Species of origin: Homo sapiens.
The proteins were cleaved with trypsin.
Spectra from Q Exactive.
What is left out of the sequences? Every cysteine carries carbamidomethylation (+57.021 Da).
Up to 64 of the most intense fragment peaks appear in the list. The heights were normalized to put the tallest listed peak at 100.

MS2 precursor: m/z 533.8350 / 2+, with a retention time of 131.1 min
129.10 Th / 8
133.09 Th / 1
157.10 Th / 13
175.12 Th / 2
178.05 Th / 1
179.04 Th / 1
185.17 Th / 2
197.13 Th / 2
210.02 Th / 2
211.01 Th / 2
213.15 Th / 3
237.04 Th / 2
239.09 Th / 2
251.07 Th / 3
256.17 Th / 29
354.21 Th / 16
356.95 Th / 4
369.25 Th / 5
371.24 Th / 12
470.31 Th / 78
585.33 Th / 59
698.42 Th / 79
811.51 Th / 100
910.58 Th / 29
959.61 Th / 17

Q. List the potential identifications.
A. [+43.0058]-IVLLDVPVR (strong)

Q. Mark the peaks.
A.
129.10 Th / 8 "a1"
133.09 Th / 1 "?"
157.10 Th / 13 "b1"
175.12 Th / 2 "y1"
178.05 Th / 1 "?"
179.04 Th / 1 "?"
185.17 Th / 2 "?"
197.13 Th / 2 "int. VP"
210.02 Th / 2 "?"
211.01 Th / 2 "?"
213.15 Th / 3 "?"
237.04 Th / 2 "?"
239.09 Th / 2 "?"
251.07 Th / 3 "?"
256.17 Th / 29 "b2"
354.21 Th / 16 "y3-NH3"
356.95 Th / 4 "?"
369.25 Th / 5 "b3"
371.24 Th / 12 "y3"
470.31 Th / 78 "y4"
585.33 Th / 59 "y5"
698.42 Th / 79 "y6"
811.51 Th / 100 "y7"
910.58 Th / 29 "y8"
959.61 Th / 17 "?"